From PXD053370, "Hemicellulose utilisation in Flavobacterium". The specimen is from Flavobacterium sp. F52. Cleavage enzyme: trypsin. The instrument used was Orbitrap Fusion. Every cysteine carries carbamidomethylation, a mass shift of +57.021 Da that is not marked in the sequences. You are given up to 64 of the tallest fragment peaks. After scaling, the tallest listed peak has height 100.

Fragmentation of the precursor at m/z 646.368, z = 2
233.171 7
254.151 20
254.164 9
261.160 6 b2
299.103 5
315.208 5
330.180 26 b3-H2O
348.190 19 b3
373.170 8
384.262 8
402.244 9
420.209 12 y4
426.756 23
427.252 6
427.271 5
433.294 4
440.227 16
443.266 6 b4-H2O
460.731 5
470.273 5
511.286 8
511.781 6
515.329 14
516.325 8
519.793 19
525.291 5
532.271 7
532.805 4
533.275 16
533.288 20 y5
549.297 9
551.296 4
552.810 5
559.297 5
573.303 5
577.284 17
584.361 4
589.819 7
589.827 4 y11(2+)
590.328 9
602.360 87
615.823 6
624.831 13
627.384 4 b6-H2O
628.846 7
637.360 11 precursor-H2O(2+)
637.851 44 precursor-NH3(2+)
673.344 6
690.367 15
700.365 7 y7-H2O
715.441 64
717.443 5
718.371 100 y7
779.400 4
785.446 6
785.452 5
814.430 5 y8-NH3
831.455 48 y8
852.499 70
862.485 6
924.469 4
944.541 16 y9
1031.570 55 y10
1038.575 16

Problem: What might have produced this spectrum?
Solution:
1. LFSLLANIGDTK, secure

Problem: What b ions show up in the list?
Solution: b2 and b3.